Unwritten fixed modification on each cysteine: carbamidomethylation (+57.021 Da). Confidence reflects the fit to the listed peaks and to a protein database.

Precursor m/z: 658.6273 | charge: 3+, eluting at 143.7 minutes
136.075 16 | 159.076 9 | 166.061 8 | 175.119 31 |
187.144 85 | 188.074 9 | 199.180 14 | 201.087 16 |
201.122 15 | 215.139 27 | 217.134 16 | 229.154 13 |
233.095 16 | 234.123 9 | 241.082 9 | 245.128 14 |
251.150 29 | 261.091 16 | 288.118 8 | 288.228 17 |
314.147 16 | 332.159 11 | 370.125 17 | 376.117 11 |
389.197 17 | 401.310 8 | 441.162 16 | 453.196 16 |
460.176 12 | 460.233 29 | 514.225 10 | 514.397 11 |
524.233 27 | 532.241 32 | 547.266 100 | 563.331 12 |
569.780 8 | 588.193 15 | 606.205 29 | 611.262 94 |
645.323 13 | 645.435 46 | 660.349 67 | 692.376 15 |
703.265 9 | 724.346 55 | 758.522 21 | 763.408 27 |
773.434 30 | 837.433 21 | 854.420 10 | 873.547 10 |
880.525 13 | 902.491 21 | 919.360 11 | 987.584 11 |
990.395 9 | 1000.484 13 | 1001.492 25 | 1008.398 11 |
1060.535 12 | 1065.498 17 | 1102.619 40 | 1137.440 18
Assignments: y1 (175.119), y3 (453.196), y4 (524.233), y5 (611.262), y6 (724.346), y7 (837.433), b2 (261.091), b3 (376.117), b5 (606.205), b6 (703.265), b9 (1008.398), b10 (1137.440), y3-CH4SO (389.197), y4-CH4SO (460.233), y5-CH4SO (547.266), y6-CH4SO (660.349), y7-CH4SO (773.434), b5-H2O (588.193), b8-H2O (919.360), b9-H2O (990.395), a2 (233.095), int SAE (288.118), int PFS (332.159), int PFSAE (532.241), int PFSAEL (645.323)
Proposed peptide: MEDTEPFSAELLSAMM(+15.99)R
Estimated probability: 55%
Other possibilities: MEDTEPFSAELLSAM(+15.99)MR (confidence 40%)
Too few site-determining ions to place the modification firmly.
Protein match: Guanine nucleotide-binding protein G(o) subunit alpha (Gnao1, P18872); Location: 114-130; Observed mass: 1972.860 Da

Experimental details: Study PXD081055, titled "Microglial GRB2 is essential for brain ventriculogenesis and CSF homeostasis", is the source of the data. The sample was taken from Mus musculus. Recorded for this sample: material: whole brain; genotype: wild type (Grb2 fl/fl control). Protease used: trypsin. Acquisition details: instrument Q Exactive Plus, fragmentation HCD.